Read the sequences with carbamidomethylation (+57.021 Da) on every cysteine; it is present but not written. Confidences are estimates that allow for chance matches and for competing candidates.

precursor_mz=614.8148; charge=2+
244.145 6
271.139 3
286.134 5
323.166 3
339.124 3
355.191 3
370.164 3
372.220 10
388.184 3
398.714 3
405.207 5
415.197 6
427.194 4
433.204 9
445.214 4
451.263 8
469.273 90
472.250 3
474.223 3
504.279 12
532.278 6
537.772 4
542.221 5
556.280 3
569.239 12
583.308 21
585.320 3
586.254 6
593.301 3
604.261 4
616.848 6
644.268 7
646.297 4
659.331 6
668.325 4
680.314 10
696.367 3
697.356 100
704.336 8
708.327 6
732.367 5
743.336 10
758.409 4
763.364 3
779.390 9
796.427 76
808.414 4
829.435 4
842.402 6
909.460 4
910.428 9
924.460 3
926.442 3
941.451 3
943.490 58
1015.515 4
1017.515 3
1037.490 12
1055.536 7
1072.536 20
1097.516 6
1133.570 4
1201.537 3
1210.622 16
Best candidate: GVEFVNNPPQK
Chance of being right: 0.99
PTMs: none; Theoretical neutral mass: 1227.6248 Da; Bond coverage: 7 of 10; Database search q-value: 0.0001; Source protein: Malate dehydrogenase (PDIGIT_LOCUS6296, A0A9W4XIV3); Location: 320-330; Neutral mass: 1227.615 Da; Order taken from the database: G1-V2, P9-K11
Ions assigned: y_6 = 697.36 | y_4 = 469.27 | y_7 = 796.43 | y_8 = 943.49 | y_5 = 583.31 | y_9 = 1072.54 | a_5 = 504.28 | y_3 = 372.22 | b_7-NH3 = 743.34 | y_7-NH3 = 779.39 | b_4 = 433.20 | y_4-H2O = 451.26 | b_4-H2O = 415.20 | b_5 = 532.28 | b_3 = 286.13 | a_4 = 405.21 | y_8++ = 472.25 | y_3-NH3 = 355.19 | y_7++ = 398.71 | internal-PPQ = 323.17

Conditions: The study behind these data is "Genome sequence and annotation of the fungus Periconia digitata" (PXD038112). Derived from Periconia digitata. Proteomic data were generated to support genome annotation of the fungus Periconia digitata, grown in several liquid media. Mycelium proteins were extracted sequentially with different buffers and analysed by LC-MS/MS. Experimental condition: strain: Y3 (CNCM I-4278); material: mycelium. The protein sample was treated with trypsin for digestion. For these measurements the instrument was timsTOF Pro.